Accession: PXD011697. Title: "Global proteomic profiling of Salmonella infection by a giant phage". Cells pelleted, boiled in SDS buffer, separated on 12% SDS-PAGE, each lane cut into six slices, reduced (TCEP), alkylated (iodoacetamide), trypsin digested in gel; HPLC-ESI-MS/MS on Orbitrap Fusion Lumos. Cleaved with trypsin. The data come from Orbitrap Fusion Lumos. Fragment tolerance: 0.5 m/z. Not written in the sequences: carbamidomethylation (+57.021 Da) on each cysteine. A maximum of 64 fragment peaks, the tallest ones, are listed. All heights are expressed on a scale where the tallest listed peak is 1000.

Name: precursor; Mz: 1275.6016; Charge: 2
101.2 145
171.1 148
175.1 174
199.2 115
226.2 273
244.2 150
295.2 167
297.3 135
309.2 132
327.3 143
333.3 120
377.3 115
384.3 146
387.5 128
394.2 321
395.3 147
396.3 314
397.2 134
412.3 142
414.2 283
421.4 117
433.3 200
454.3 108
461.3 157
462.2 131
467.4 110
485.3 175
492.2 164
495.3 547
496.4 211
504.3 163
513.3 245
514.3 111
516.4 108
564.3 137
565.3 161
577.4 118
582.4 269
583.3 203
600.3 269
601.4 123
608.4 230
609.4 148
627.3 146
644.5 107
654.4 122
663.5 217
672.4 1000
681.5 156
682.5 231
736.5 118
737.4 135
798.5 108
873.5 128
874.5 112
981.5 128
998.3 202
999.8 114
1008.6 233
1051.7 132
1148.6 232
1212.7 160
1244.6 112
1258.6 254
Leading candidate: TPQSVSVVTNEEMQM[Oxidation]HQFQSVK 75%; TPQSVSVVTNEEM[Oxidation]QMHQFQSVK 25%
The fragments leave the site open.
Precursor neutral mass: 2549.189 Da
Peak annotations, taking the likeliest candidate:
ion	m/z
y3	333.3
y4	461.3
y5	608.4
y6	736.5
y7	873.5
y9	1148.6
b2	199.2
b3	327.3
b4	414.2
b5	513.3
b6	600.3
b8	798.5
b3-H2O	309.2
b4-H2O	396.3
b5-H2O	495.3
b6-H2O	582.4
b7-NH3	682.5
a5	485.3
b5 13C	514.3
b6 13C	601.4